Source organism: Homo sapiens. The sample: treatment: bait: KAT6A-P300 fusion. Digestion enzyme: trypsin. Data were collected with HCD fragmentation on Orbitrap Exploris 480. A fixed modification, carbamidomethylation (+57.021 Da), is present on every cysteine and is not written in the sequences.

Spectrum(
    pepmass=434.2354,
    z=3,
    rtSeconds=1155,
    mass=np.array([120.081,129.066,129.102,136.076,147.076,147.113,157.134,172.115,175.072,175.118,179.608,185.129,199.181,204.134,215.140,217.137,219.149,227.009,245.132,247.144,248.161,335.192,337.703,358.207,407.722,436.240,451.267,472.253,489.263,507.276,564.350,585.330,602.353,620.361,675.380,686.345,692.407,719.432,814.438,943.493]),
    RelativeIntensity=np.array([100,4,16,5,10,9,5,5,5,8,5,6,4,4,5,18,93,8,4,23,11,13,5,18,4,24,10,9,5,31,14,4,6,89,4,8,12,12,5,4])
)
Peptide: MLLEKDVNPGGK
Confidence: fairly high
Elemental formula: C56H97N15O18S | Precursor mass error: -1.0 ppm | Intensity explained: 17% | Bond coverage: 8 of 11 | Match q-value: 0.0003 | Precursor neutral mass: 1299.684 Da | Order not fixed by the main ion series: L3-E4, D6-V7, P9-G10
Identified fragments:
mz,ion
129.102,y1-H2O
147.113,y1
179.608,y4^2
204.134,y2
217.137,a2
245.132,b2
358.207,y4
407.722,y8^2
472.253,y5
585.330,y11^2
686.345,y7
814.438,y8
943.493,b8